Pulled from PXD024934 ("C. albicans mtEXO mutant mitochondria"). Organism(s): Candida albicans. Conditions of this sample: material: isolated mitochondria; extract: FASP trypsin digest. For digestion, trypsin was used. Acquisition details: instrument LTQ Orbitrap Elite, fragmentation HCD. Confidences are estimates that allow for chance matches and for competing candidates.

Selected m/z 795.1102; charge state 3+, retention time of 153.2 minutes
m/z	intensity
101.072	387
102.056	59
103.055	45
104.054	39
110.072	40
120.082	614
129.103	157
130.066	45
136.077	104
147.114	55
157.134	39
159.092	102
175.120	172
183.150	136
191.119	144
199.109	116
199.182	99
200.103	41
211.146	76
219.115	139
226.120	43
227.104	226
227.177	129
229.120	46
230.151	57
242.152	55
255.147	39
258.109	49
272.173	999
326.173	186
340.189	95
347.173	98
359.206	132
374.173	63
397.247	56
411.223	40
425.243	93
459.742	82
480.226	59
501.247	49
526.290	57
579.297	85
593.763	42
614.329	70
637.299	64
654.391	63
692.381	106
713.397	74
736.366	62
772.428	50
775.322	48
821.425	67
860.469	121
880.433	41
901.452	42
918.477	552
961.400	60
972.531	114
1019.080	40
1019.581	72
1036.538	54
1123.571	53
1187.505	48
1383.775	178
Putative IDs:
1) FAQPIDVTKPIEAIFVLNDPR (probable, 90%)
Mods: none | Formula: C111H175N27O31 | Calculated mass: 2382.2947 Da | Precursor mass error: +5.9 ppm | Share of listed intensity explained: 51% | Cleavages seen: 9 of 20 | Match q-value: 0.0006 | From protein: Phosphatidyl synthase (CAALFM_C105160CA, A0A1D8PDH0) | Stretches of unproven order: F1-A2, P4-K9, P10-I14, N18-D19
Peak annotations:
m/z 101.072: imm. Q
m/z 102.056: imm. E
m/z 120.082: imm. F
m/z 175.120: y1
m/z 191.119: a2
m/z 219.115: b2
m/z 255.147: y2-NH3
m/z 272.173: y2
m/z 326.173: int PID
m/z 340.189: int PIE
m/z 347.173: b3
m/z 411.223: int PIEA
m/z 425.243: int PIDV
m/z 501.247: y4
m/z 526.290: int PIDVT
m/z 614.329: y5
m/z 654.391: int PIDVTK
m/z 713.397: y6
m/z 860.469: y7
m/z 1019.080: y18^2+
m/z 1019.581: y18^2+ isotope
m/z 1383.775: y12